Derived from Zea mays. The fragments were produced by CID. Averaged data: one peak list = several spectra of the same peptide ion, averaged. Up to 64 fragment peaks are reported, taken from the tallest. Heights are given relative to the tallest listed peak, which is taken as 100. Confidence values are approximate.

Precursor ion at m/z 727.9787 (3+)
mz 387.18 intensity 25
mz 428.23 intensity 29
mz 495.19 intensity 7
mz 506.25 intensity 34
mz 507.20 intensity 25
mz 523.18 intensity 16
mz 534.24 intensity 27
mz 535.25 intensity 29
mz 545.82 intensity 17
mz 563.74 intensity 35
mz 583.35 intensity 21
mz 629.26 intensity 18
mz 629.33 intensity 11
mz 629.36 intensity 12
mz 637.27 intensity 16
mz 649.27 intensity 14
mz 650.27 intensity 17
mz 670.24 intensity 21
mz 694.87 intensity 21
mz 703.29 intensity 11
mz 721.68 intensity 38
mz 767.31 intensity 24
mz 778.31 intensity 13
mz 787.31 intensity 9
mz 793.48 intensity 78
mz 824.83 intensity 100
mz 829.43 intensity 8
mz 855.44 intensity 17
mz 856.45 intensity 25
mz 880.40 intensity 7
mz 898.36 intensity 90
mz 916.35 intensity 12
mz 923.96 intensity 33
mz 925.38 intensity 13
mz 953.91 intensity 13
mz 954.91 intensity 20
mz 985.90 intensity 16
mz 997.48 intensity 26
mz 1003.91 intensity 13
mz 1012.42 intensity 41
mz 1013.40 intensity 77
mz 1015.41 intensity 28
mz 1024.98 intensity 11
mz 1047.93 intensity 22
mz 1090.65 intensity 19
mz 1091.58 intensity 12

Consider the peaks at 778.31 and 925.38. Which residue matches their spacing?
Gap 147.07: phenylalanine (F), residue mass 147.07.

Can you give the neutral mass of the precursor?
With 1.00728 as the proton mass, (m/z − 1.00728) × 3 = 2180.914 Da.

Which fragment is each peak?
650.27 (y(5)); 787.31 (y(6) +H); 916.35 (y(7) +E); 1013.40 (y(8) +P); 507.20 (y(8)++); 563.74 (y(9)++ +I); 629.26 (y(10)++ +M); 767.31 (y(12)++ +EF); 824.83 (y(13)++ +D); 898.36 (y(14)++ +F); 954.91 (y(15)++ +L); 1012.42 (y(16)++ +D); 1047.93 (y(17)++ +A); 387.18 (b(4)); 534.24 (b(5) +F); 649.27 (b(6) +D); 778.31 (b(7) +E); 925.38 (b(8) +F); 1003.91 (y(16)-NH3++); 880.40 (b(15)-H2O++); 506.25 (a(5)); 523.18 (int(DEFM))

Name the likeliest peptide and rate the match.
SADLFDEFMIPEHNMDDR
Reliability: 0.99
Alternative assignments: none

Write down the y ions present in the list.
y5, y6, y7, y8, y9, y10, y12, y13, y14, y15, y16 and y17.

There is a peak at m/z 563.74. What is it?
The peak at m/z 563.74 comes from y(9)++, that is, the last 9 residues (IPEHNMDDR), charge 2+.

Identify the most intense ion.
The identity of the m/z 824.83 peak is y(13)++: the last 13 residues (DEFMIPEHNMDDR), charge 2+.